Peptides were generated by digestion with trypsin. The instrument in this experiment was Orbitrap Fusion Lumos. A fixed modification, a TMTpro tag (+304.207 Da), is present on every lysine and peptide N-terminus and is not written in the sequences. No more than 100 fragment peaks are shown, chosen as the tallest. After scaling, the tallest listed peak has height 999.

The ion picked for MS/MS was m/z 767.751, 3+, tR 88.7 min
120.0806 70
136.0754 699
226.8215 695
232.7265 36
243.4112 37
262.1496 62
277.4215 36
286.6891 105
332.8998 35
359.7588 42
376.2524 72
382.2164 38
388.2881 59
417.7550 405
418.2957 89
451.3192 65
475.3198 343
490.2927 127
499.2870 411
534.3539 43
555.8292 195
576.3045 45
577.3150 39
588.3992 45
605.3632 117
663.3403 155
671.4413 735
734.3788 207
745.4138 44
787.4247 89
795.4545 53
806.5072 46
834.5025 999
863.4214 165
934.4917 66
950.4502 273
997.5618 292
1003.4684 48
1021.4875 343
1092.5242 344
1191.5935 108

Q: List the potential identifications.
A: AVPVYYLVAASEASSNLSR
Est. probability: 99%
Alternative assignments: none

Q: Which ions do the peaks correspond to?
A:
136.0754,Imm-Y
262.1496,y(2)
376.2524,b(1)
475.3198,b(2)
576.3045,y(5)
663.3403,y(6)
671.4413,b(4)
734.3788,y(7)
806.5072,a(5)
834.5025,b(5)
863.4214,y(8)
950.4502,y(9)
997.5618,b(6)
1003.4684,y(10)-H2O
1021.4875,y(10)
1092.5242,y(11)
1191.5935,y(12)

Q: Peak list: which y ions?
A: y2, y5, y6, y7, y8, y9, y10, y11 and y12.

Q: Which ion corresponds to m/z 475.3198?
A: That peak, m/z 475.3198, is b(2): the first 2 residues (AV), charge 1+.

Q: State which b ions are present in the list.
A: b1, b2, b4, b5 and b6.

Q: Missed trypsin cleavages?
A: Zero.